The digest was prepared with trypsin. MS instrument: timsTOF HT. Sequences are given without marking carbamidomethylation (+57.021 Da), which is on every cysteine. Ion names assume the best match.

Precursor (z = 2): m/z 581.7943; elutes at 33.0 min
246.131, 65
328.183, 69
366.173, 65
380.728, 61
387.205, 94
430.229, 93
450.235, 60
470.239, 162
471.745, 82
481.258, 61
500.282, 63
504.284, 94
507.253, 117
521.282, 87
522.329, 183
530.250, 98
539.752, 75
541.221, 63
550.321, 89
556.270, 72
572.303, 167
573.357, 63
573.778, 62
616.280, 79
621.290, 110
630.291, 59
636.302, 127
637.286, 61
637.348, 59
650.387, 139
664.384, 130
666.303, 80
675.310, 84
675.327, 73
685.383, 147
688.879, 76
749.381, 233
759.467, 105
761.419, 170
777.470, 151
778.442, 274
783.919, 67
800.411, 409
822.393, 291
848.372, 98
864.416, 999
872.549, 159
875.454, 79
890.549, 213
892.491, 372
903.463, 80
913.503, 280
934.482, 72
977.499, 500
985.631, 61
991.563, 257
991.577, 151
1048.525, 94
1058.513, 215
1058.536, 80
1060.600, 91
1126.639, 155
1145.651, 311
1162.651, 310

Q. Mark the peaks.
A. y5 = 636.302 | y6 = 749.381 | y7 = 864.416 | y8 = 977.499 | y9 = 1048.525 | y5-CH4SO = 572.303 | y6-CH4SO = 685.383 | y7-CH4SO = 800.411 | y8-CH4SO = 913.503

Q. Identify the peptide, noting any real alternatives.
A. NAIDLM(ox)NDLK
Confidence: secure